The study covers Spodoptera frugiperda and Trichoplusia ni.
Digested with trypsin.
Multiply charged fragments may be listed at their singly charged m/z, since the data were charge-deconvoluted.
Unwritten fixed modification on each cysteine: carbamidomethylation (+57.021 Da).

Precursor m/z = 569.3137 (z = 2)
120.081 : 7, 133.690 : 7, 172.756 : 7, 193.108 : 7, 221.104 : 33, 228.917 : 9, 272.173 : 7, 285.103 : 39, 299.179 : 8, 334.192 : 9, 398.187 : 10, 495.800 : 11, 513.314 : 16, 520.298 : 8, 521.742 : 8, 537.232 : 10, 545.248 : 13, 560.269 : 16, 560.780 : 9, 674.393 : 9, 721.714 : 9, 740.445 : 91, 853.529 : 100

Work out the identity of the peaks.
y2 +PR = 272.173; y5 +AAV = 513.314; y7 +NL = 740.445; y8 +L = 853.529; y9(2+) +H = 495.800; b2 +M(+15.99)H = 285.103; b3 +L = 398.187; b2-CH4SO = 221.104

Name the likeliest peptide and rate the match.
M(+15.99)HLNLAAVPR
How sure: very strong, 99%

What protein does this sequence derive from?
Uncharacterized protein LOC113503879 (LOC113503879, A0A7E5WNU4, Trichoplusia ni), residues 146 to 155.

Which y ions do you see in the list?
y2, y5, y7, y8 and y9.

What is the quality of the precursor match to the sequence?
+0.4 ppm, based on a calculated m/z of 569.3135.